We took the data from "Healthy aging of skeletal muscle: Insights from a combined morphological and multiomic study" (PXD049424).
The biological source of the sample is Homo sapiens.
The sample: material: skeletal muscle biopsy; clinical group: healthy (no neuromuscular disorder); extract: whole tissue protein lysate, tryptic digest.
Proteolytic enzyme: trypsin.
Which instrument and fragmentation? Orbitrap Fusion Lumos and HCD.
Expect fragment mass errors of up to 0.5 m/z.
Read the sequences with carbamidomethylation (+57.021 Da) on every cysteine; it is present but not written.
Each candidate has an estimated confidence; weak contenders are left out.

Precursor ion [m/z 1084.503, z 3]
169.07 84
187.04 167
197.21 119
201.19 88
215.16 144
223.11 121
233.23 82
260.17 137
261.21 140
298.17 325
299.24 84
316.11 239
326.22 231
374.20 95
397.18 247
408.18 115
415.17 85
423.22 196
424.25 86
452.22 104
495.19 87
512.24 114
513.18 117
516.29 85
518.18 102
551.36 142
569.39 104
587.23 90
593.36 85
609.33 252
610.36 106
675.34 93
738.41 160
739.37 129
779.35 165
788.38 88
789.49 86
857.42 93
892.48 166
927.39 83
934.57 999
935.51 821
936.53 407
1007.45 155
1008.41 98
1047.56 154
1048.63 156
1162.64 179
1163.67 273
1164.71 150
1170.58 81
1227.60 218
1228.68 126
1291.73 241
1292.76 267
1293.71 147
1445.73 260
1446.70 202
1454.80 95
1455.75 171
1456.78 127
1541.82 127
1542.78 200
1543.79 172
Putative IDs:
1. DVTVTAGETATFDCELSYEDIPVEWYLK [near certain, 99%]
Mods: only the fixed ones | Monoisotopic mass: 3250.4904 Da | Matched intensity: 41% | Bond coverage: 16 of 27 | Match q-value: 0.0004 | Source protein: Titin (TTN, Q8WZ42) | Residues whose order the peaks leave open: D1-V2, G7-C14, E15-L16, P22-V23, L27-K28
Ions assigned: 260.17 (y2 +LK); 423.22 (y3 +Y); 609.33 (y4 +W); 738.41 (y5 +E); 934.57 (y7 +PV); 1047.56 (y8 +I); 1162.64 (y9 +D); 1291.73 (y10 +E); 1454.80 (y11 +Y); 1541.82 (y12 +S); 892.48 (y14²⁺ +EL); 215.16 (b2 +DV); 316.11 (b3 +T); 415.17 (b4 +V); 516.29 (b5 +T); 587.23 (b6 +A); 197.21 (b2-H2O); 298.17 (b3-H2O); 397.18 (b4-H2O); 569.39 (b6-H2O); 927.39 (b10-H2O); 187.04 (a2); 610.36 (y4 iso1)